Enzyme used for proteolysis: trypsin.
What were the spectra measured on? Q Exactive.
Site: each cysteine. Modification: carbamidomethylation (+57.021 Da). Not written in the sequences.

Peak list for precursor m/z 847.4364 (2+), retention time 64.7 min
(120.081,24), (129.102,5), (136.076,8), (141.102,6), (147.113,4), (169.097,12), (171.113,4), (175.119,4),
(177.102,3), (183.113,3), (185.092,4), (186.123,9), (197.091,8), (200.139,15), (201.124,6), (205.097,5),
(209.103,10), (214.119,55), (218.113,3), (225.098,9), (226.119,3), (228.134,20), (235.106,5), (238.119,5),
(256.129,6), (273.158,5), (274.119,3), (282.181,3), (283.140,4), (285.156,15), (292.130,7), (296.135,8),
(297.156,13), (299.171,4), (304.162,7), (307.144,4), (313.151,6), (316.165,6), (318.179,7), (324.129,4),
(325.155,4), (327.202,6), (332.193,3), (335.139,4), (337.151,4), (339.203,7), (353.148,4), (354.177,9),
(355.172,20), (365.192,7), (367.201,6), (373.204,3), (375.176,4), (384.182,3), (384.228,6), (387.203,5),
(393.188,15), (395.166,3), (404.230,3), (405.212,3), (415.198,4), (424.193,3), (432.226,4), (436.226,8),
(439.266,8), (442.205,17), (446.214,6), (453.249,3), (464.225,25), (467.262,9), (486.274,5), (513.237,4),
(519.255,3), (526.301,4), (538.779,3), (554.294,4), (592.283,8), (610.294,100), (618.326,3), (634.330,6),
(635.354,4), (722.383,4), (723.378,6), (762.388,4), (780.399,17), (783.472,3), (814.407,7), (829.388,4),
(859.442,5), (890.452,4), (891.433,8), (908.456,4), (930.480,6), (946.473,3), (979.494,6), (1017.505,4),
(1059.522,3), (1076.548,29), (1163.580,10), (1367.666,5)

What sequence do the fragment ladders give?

Precursor neutral mass is 1692.858 Da (m/z 847.4364, charge state 2+).

Stepping through the y ions from the C-terminus, beginning from water plus a proton (19.018):
y2 218.113: +199.095 = a gap that fits A + Q (order open)
y3 355.172: +137.059 = H
y4 442.205: +87.033 = S
y5 513.237: +71.032 = A
y6 610.294: +97.057 = P
y7 723.378: +113.084 = L/I
y8 780.399: +57.021 = G
y9 908.456: +128.057 = Q
y10 979.494: +71.038 = A
y11 1076.548: +97.054 = P
y12 1163.580: +87.032 = S
y14 1367.666: +204.086 = a gap that fits F + G (order open)
The whole peptide (MH+) lies 326.20 above the last y ion, matching an unassigned stretch

Series: b; read from: N-terminus; start: a proton (1.007):
b2 214.119: +213.112 = a gap that fits G + R, or N + V (order open)
b3 327.202: +113.083 = L/I
b4 384.228: +57.026 = G
b6 618.326: +234.098 = a gap that fits A + Y, or F + S, or H + P (order open)

b 384.228 plus y 1163.580 differs from the neutral mass plus two protons by 147.06 = F

These steps get as far as <213.112>LGFSPAQGLPASH<199.095>, leaving the gaps open. Leu and Ile weigh the same, so both are written L.

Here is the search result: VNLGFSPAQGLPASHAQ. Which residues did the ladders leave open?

- VN: calculated 213.111, observed 213.112
- AQ: calculated 199.096, observed 199.095
Its calculated mass is 1692.858 Da, and the precursor gives 1692.858.

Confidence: firm
Peak labels: 610.29 y6+, 214.12 b2+, 1076.55 y11+, 464.23 internal PASHA, 120.08 F immonium, 228.13 internal NL, 355.17 y3+, 780.40 y8+, 442.21 y4+, 200.14 internal NL-CO, 285.16 internal NLG, 393.19 internal PASH, 297.16 internal PAQ, 169.10 internal PA, 209.10 internal HA, 1163.58 y12+, 354.18 internal PAQG, 186.12 a2+, 225.10 internal SH, 467.26 internal PAQGL, 891.43 y9-NH3+, 197.09 b2-NH3+, 592.28 y6-H2O+, 296.14 internal ASH, 318.18 internal LGF, 339.20 internal GLPA, 292.13 internal GFS, 256.13 internal SPA, 723.38 y7+, 979.49 y10+, 384.23 b4+, 327.20 b3+, 367.20 b4-NH3+, 141.10 internal PA-CO, 446.21 y9-NH3++, 1367.67 y14+, 235.11 internal FS, 238.12 internal SPA-H2O, 205.10 internal GF, 432.23 internal NLGF, 171.11 internal LG, 908.46 y9+, 513.24 y5+, 890.45 y9-H2O+, 762.39 y8-H2O+, 185.09 internal SP, 299.17 internal QGL, 218.11 y2+, 177.10 internal GF-CO, 282.18 internal LPA, 274.12 internal GFS-H2O, 405.21 internal LGFS, 538.78 y11++, 424.19 y4-H2O+, 1059.52 y11-NH3+, 618.33 b6+